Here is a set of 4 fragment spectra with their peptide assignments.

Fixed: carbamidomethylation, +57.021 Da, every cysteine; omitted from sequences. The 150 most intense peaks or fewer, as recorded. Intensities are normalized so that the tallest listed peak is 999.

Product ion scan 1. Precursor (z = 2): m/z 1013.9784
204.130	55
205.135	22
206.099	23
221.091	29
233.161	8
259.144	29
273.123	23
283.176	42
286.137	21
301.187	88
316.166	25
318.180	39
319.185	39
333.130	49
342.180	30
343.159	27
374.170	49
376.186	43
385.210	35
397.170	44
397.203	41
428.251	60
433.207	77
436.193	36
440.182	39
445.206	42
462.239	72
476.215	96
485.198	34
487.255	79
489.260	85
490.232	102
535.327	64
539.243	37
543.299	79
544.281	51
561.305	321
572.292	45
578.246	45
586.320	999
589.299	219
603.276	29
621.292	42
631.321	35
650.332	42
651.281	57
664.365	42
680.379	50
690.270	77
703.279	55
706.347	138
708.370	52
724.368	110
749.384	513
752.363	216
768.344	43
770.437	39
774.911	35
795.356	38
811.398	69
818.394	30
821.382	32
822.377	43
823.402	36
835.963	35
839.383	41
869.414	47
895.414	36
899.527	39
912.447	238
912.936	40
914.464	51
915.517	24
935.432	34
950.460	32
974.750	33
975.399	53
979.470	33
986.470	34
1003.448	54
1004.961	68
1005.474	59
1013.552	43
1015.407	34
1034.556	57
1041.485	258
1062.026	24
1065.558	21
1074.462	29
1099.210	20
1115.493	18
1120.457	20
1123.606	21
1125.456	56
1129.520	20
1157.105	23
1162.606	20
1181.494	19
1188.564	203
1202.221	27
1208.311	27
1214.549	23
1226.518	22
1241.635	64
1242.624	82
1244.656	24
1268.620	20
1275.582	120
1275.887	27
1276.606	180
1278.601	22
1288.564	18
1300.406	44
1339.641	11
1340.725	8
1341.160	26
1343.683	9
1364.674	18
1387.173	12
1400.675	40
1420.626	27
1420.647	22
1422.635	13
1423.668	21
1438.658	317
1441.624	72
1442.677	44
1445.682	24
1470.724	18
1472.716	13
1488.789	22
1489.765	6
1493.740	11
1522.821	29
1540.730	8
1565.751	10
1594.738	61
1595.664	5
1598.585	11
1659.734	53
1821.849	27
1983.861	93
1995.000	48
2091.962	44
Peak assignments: y3 301.19 | y5 489.26 | y6 586.32 | y7 749.38 | y8 912.45 | y9 1041.49 | y10 1188.56 | y11 1275.58 | y12 1438.66 | y14 1594.74 | b3 318.18 | b4 433.21 | b5 490.23 | b6 589.30 | b7 752.36 | b8 839.38 | b9 986.47 | b10 1115.49 | b12 1441.62 | y3-H2O 283.18 | y4-NH3 385.21 | y8-NH3 895.41 | y12-H2O 1420.63 | b8-H2O 821.38 | a5 462.24 | a6 561.31 | a7 724.37 | a8 811.40 | parent-H2O^2+ 1004.96 | internal LDG 286.14 | internal STPG 343.16 | internal FLD 376.19 | internal FEY 440.18
Best match: GFLDGVYSFEYYPSTPGK, 99%
Precursor mass error: +3.1 ppm | Matched intensity: 53% | Bonds covered: 12 of 17 | Observed mass: 2025.942 Da

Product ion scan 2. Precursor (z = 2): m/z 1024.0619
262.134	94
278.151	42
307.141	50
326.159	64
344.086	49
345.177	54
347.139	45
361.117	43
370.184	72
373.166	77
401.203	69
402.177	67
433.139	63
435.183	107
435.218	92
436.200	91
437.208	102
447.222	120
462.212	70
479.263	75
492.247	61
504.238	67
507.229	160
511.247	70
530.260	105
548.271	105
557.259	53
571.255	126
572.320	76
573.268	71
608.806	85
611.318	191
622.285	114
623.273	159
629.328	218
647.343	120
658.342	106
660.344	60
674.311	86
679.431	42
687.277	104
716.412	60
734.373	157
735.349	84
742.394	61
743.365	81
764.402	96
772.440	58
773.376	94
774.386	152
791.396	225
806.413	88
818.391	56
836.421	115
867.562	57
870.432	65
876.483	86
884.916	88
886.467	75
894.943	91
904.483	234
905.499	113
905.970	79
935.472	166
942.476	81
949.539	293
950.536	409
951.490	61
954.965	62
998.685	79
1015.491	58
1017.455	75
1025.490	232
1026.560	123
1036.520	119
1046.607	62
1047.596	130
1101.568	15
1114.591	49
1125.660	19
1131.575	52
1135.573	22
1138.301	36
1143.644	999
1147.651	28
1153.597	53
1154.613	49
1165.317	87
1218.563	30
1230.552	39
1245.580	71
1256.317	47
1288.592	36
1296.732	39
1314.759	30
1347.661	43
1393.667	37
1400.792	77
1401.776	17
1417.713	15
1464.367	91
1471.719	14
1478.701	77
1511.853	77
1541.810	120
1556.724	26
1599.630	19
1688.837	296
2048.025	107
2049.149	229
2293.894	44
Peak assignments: y9 949.54 | y10 1046.61 | y11 1143.64 | y11^2+ 572.32 | y14 1400.79 | b4 447.22 | b5 548.27 | b6 647.34 | b7 734.37 | b8 791.40 | b9 904.48 | y13-NH3 1296.73 | y19-H2O^2+ 950.54 | b5-H2O 530.26 | b6-H2O 629.33 | b8-H2O 773.38 | b9-H2O 886.47 | a9 876.48 | internal GTVS 345.18
Best match: ELFGTVSGIPPPPPPELTAK, 90%
Precursor mass error: +2.7 ppm | Matched intensity: 33% | Bonds covered: 8 of 19 | Observed mass: 2046.109 Da

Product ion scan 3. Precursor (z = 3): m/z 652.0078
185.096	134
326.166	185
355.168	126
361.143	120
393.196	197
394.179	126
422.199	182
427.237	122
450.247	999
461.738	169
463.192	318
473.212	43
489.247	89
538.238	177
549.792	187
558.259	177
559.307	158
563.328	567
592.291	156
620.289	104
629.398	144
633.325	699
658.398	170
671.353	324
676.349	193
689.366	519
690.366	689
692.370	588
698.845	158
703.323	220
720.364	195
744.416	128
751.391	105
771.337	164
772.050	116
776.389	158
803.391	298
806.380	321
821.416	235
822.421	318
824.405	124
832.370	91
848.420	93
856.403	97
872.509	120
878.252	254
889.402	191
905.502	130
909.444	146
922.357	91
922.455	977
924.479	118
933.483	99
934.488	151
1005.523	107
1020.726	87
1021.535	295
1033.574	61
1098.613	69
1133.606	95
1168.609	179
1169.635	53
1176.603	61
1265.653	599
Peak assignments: y3 450.25 | y4 563.33 | y5 692.37 | y6 821.42 | y7 922.46 | y7^2+ 461.74 | y8 1021.54 | y9 1168.61 | y10 1265.65 | y10^2+ 633.33 | y11^2+ 698.85 | b6 689.37 | b8 933.48 | b10 1133.61 | y6-H2O 803.39 | b6-H2O 671.35 | internal PFMPF 620.29 | internal PFVTEE 703.32
Best match: LLSPFMPFVTEELFQR, 99%
Precursor mass error: -2.8 ppm | Matched intensity: 50% | Bonds covered: 9 of 15 | Observed mass: 1953.002 Da

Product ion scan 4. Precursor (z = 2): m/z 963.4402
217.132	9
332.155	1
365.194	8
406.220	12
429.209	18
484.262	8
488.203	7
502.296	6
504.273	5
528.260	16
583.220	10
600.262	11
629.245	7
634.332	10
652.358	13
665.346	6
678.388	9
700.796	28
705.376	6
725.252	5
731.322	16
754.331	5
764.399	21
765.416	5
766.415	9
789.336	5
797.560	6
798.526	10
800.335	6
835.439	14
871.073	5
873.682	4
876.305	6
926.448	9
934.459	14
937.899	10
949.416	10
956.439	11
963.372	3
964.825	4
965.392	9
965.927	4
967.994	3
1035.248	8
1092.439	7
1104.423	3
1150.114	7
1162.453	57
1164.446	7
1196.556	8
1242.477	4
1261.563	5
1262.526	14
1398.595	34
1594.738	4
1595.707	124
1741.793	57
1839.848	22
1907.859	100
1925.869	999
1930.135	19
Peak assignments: y6 731.32 | y10 1162.45 | y12 1398.60 | y14 1594.74 | y15 1741.79 | b3 332.16 | b4 429.21 | b6 665.35 | b7 764.40 | b8 835.44 | y5-NH3 600.26 | y14-NH3^2+ 789.34 | parent 1925.87
Best match: SPFPVHVAEACNPNACR, 90%
Precursor mass error: -0.7 ppm | Matched intensity: 67% | Bonds covered: 8 of 16 | Observed mass: 1924.866 Da

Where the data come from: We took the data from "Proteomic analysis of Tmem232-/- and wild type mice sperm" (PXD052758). The origin of the sample is Mus musculus. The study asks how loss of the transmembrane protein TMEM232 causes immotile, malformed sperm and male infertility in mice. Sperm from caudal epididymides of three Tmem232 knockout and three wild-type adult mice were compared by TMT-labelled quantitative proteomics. Proteins were subjected to digestion with trypsin. MS instrument: timsTOF Pro. Fragment peaks have been charge-reduced to 1+ wherever their charge could be determined.